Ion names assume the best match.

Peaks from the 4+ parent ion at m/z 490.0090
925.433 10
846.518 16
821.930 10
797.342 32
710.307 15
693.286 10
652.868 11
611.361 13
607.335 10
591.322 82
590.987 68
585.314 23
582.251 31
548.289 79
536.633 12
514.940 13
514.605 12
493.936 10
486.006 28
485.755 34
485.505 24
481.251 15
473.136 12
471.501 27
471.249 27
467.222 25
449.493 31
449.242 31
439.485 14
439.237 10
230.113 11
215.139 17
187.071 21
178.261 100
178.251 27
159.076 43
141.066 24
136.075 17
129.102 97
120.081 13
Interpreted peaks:
- 467.222: y3
- 582.251: y4
- 710.307: y5
- 797.342: y6
- 925.433: y7
- 514.605: y12+++
- 821.930: y13++
- 548.289: y13+++
- 590.987: y14+++
- 187.071: b2
- 693.286: y5-NH3
- 159.076: a2
- 485.505: parent-H2O++++
- 485.755: parent-NH3++++
- 215.139: TL internal
- 120.081: imm(F)
- 136.075: imm(Y)
- 486.006: parent-NH3++++ iso1
- 514.940: y12+++ iso1
- 591.322: y14+++ iso1
Leading candidate: GEKTFRTLVKSQDERY
Certainty: 99%
Alternatives: none
Mods: none; Molecular formula: C85H137N25O28; Calculated mass: 1956.0065 Da; Mass error: +0.2 ppm; Share of listed intensity explained: 53%; Bonds covered: 8 of 15; From protein: Voltage-dependent calcium channel subunit alpha-2/delta-1 (CACNA2D1, P54289); Position in protein: 584-599; Protein's organism: Homo sapiens; Measured neutral mass: 1956.007 Da

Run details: Sample origin: Homo sapiens. Conditions of this sample: material: brain tumor tissue; clinical group: medulloblastoma; extract: HLA class II immunoprecipitation (Tü39 and L243). Digestion: none; peptides measured without protease treatment. Mass spectrometer: Orbitrap Fusion Lumos. Fragmentation method: HCD.